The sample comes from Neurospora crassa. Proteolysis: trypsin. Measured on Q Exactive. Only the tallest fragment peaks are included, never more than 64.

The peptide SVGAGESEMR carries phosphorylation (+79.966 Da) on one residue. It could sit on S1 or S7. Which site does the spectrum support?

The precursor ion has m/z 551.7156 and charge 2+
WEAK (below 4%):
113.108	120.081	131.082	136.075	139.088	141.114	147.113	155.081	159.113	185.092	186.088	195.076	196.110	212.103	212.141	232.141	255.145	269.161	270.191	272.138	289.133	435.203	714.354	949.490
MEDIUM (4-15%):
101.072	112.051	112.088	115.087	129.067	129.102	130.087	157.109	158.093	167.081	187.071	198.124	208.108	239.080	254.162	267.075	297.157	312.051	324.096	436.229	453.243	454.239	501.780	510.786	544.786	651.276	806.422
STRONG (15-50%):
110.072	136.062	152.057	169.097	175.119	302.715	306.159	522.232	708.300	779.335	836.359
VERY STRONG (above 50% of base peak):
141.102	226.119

When tested against y6 at 708.300, y7 at 779.335 and y8 at 836.359, the placement at S1 holds and the placement at S7 does not. The modification is assigned to S1: S[+79.9663]VGAGESEMR.

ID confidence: 99%
Ion assignments: 101.072 [internal-GA-CO], 112.088 [imm. R-NH3], 129.067 [internal-GA], 157.109 [y1-H2O], 158.093 [y1-NH3], 169.097 [b2-H3PO4], 175.119 [y1], 186.088 [internal-GAG], 187.071 [internal-GE], 226.119 [b3-H3PO4], 239.080 [a2], 267.075 [b2], 289.133 [y2-NH3], 297.157 [b4-H3PO4], 306.159 [y2], 324.096 [b3], 435.203 [y3], 522.232 [y4], 651.276 [y5], 708.300 [y6], 779.335 [y7], 836.359 [y8]